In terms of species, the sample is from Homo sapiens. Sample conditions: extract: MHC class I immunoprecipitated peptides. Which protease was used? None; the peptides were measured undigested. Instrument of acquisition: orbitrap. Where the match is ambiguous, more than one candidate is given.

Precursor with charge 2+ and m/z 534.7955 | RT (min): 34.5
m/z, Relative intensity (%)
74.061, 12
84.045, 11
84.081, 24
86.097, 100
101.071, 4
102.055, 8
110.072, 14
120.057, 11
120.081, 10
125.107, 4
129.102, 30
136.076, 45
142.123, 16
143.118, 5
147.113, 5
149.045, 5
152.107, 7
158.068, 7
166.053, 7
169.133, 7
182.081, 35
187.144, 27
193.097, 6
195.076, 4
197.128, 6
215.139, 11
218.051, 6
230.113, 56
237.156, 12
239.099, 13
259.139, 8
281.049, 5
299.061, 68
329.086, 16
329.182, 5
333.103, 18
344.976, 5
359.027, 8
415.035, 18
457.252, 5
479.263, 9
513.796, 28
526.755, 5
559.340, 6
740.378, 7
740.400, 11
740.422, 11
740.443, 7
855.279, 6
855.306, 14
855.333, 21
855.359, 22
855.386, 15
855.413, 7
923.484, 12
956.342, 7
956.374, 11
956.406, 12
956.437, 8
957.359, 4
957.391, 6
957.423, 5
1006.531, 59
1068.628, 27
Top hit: TQVPPKHVY
Confidence in the match: 30%
Not ruled out: none
Explained peaks:
74.061,a1+
84.045,Q-NH3 immonium
84.081,K-NH3 immonium
101.071,Q immonium
110.072,H immonium
136.076,Y immonium
182.081,y1+
230.113,b2+
329.182,b3+
740.400,y6+